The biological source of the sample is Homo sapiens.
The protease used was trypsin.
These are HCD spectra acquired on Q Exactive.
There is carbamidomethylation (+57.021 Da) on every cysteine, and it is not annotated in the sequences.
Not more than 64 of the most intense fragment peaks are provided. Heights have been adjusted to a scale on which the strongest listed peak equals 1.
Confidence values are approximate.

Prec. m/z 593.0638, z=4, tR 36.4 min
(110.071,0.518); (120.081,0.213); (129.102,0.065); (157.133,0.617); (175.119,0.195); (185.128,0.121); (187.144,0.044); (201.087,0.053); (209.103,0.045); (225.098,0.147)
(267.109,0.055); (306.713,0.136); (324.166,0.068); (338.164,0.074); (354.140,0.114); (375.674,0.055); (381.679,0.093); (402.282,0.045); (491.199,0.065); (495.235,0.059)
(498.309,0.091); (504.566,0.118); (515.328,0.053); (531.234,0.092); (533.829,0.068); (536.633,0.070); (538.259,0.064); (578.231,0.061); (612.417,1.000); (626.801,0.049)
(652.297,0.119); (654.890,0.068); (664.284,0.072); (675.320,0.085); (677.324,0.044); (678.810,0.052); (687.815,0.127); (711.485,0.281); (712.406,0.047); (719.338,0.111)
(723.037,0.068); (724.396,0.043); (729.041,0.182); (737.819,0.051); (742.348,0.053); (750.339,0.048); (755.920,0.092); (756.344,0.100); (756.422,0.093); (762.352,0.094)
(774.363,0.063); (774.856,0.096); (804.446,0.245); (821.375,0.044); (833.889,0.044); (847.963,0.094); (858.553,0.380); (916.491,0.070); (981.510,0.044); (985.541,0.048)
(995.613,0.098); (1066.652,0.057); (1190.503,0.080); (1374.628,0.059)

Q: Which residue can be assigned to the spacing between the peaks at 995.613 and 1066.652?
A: The gap equals 71.039 and corresponds to alanine (A), which has a residue mass of 71.037.

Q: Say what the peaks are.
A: 110.07: imm H; 120.08: imm F; 157.13: a2; 175.12: y1; 185.13: b2; 201.09: int EA; 209.10: int AH; 225.10: int SH; 267.11: int HE; 306.71: y5^2; 338.16: b6^2; 354.14: int SHE; 381.68: b7^2; 402.28: y3; 491.20: int SHEH; 498.31: y8^2; 504.57: b14^3; 531.23: b10^2; 533.83: y9^2; 536.63: y14^3; 538.26: b5; 612.42: y5; 652.30: b12^2; 654.89: y11^2; 675.32: b6; 678.81: b13-H2O^2; 687.82: b13^2; 711.49: y6; 712.41: y12^2; 729.04: y19^3; 755.92: y13^2; 756.34: b14^2; 756.42: y13^2+i; 762.35: b7; 804.45: y14^2; 847.96: y15^2; 858.55: y7; 916.49: y16^2; 995.61: y8; 1066.65: y9; 1374.63: b13

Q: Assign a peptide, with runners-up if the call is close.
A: AISHEHSPSDLEAHFVPLVKR - 99%

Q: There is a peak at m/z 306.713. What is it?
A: That peak, m/z 306.713, is y5^2: the last 5 residues (PLVKR), charge 2+.

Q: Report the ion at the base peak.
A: m/z 612.417 is due to y5, that is, the last 5 residues (PLVKR), charge 1+.

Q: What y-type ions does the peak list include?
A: y1, y3, y5, y6, y7, y8, y9, y11, y12, y13, y14, y15, y16 and y19.

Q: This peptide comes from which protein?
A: Serine/threonine-protein phosphatase 2A 65 kDa regulatory subunit A alpha isoform (PPP2R1A, P30153), residues 114 to 134.